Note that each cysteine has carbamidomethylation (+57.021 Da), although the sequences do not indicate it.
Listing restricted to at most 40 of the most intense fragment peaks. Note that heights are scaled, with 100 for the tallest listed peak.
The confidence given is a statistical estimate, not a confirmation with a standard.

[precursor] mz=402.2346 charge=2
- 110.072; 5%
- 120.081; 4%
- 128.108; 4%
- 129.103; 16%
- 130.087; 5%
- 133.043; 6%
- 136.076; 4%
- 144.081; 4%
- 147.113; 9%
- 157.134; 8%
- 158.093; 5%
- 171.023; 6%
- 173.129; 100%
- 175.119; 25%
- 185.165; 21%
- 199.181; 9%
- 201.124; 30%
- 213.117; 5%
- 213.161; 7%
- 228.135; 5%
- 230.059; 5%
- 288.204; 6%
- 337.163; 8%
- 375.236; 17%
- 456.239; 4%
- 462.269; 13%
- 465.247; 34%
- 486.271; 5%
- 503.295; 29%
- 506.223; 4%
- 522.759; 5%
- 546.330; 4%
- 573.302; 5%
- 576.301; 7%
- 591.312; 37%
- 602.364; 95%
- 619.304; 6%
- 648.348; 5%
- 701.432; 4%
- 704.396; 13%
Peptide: VLESSLR
Est. probability: 0.99
PTMs: none
Chemical formula: C34H62N10O12
Monoisotopic mass: 802.4549 Da
Mass error: -0.3 ppm
Matched intensity: 26%
Backbone bonds with an ion: 6 of 6
Species: Danio rerio
Peak identities: [(175.119, "y1 +R"), (288.204, "y2 +L"), (375.236, "y3 +S"), (462.269, "y4 +S"), (591.312, "y5 +E"), (704.396, "y6 +L"), (213.161, "b2 +VL"), (158.093, "y1-NH3"), (573.302, "y5-H2O"), (185.165, "a2")]

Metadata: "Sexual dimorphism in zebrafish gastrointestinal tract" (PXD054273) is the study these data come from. Organism of origin: Danio rerio. Experimental condition: material: gastrointestinal tract. Protease used: trypsin. Instrument: Q Exactive HF; fragmentation: HCD.